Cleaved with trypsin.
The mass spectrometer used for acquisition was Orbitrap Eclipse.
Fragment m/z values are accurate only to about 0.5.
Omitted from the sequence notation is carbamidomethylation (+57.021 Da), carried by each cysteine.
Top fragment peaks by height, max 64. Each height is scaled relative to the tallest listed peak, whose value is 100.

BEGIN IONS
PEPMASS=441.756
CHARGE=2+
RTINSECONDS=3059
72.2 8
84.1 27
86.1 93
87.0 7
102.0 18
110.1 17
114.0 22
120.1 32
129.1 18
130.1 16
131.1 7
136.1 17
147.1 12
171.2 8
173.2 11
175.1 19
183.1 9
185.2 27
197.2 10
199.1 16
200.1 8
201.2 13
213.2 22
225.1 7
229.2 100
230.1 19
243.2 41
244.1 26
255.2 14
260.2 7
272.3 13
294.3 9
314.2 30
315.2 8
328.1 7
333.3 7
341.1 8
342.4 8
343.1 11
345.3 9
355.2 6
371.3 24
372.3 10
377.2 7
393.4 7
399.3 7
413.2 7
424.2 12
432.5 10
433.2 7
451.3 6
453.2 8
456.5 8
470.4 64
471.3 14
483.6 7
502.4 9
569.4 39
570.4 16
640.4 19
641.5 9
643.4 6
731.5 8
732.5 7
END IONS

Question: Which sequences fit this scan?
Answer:
1. [Acetyl]-AEAVVVPR (confidence 99%)

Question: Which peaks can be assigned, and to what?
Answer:
175.1,y1
272.3,y2
371.3,y3
470.4,y4
569.4,y5
640.4,y6
114.0,b1
243.2,b2
314.2,b3
413.2,b4
255.2,y2-NH3
453.2,y4-NH3
225.1,b2-H2O
86.1,a1
72.2,imm. V
471.3,y4 M+1
570.4,y5 M+1
641.5,y6 M+1

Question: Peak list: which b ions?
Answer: b1, b2, b3 and b4.

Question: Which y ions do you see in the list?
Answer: y1, y2, y3, y4, y5 and y6.

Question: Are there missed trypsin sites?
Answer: None.